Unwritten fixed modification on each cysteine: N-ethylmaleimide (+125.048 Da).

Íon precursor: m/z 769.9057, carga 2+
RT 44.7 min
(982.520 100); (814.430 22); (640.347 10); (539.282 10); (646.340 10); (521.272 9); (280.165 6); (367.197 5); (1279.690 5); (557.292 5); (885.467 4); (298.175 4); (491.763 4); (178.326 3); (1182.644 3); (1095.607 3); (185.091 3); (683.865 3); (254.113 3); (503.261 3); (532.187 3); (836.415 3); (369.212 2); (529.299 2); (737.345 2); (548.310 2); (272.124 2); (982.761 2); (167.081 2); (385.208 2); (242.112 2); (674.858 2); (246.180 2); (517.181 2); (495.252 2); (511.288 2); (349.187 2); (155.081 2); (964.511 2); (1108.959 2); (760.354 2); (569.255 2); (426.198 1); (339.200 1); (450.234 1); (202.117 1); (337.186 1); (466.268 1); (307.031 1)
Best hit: ATSPSLPAPAPSSEVK (near certain, 99%)
Modifications: none
Mass error: -1.3 ppm
Matched intensity: 87%
Bond coverage: 9 of 15
Neutral mass: 1537.797 Da
Fragment annotation: 155.081 -> b2-H2O, 167.081 -> internal SP-H2O, 185.091 -> internal SP, 242.112 -> b3-H2O, 246.180 -> y2, 254.113 -> internal SPS-H2O, 272.124 -> internal SPS, 280.165 -> internal PSL-H2O, 298.175 -> internal PSL, 337.186 -> internal PAPA, 369.212 -> internal SLPA, 385.208 -> internal SPSL, 426.198 -> b5-H2O, 466.268 -> internal PSLPA, 491.763 -> y10(2+), 521.272 -> internal PAPAPS, 529.299 -> a6, 539.282 -> b6-H2O, 548.310 -> y11(2+), 557.292 -> b6, 569.255 -> internal PAPSSE, 640.347 -> y13(2+), 646.340 -> y6, 674.858 -> y14-H2O(2+), 683.865 -> y14(2+), 814.430 -> y8, 885.467 -> y9, 964.511 -> y10-H2O, 982.520 -> y10, 1095.607 -> y11, 1182.644 -> y12, 1279.690 -> y13

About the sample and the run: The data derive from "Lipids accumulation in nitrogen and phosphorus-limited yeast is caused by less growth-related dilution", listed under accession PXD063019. The study's record names Yarrowia lipolytica and Rhodotorula toruloides. Sample conditions: strain: IFO0880; material: cells; method: label-free data-dependent acquisition, Orbitrap Fusion Lumos. Enzyme: trypsin. The fragmentation method was HCD.